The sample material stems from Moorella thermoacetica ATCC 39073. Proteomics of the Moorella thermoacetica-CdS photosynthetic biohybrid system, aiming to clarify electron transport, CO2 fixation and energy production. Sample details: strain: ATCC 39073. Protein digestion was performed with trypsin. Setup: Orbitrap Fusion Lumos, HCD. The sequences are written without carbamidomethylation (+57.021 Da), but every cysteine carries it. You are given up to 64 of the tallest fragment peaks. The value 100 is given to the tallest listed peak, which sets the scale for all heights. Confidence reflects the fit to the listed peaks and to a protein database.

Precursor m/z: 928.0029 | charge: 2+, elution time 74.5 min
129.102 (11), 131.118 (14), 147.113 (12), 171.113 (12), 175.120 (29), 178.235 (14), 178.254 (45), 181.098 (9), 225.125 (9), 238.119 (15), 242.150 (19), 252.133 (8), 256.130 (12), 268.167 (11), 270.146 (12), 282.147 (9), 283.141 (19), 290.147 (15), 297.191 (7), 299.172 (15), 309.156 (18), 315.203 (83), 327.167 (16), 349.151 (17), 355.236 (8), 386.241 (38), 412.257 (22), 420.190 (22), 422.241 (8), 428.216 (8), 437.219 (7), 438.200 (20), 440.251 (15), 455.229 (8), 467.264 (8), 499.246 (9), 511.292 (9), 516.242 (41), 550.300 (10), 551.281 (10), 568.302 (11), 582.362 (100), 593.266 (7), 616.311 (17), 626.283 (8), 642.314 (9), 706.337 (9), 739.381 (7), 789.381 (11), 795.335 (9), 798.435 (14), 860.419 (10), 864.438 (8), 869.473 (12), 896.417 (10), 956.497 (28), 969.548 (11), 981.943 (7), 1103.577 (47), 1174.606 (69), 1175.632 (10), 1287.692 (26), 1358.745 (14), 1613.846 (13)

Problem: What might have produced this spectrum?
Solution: LQGPTAIAFSATDPVAPAK [99%]

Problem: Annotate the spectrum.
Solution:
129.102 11 y1-H2O
131.118 14 none
147.113 12 y1
171.113 12 VA internal
175.120 29 none
178.235 14 none
178.254 45 none
181.098 9 none
225.125 9 b2-NH3
238.119 15 GPT-H2O internal
242.150 19 b2
252.133 8 PTA-H2O internal
256.130 12 GPT internal
268.167 11 PVA internal
270.146 12 PTA internal
282.147 9 b3-NH3
283.141 19 QGP internal
290.147 15 none
297.191 7 y3-H2O
299.172 15 b3
309.156 18 none
315.203 83 y3
327.167 16 GPTA internal
349.151 17 none
355.236 8 none
386.241 38 y4
412.257 22 none
420.190 22 none
422.241 8 none
428.216 8 none
437.219 7 none
438.200 20 none
440.251 15 none
455.229 8 none
467.264 8 none
499.246 9 none
511.292 9 none
516.242 41 none
550.300 10 b6-H2O
551.281 10 b6-NH3
568.302 11 b6
582.362 100 y6
593.266 7 none
616.311 17 none
626.283 8 none
642.314 9 none
706.337 9 none
739.381 7 none
789.381 11 none
795.335 9 none
798.435 14 y8
860.419 10 none
864.438 8 none
869.473 12 y9
896.417 10 none
956.497 28 y10
969.548 11 none
981.943 7 none
1103.577 47 y11
1174.606 69 y12
1175.632 10 none
1287.692 26 y13
1358.745 14 y14
1613.846 13 y17

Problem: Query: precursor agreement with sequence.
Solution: Expected m/z 928.0016; deviation +1.4 ppm.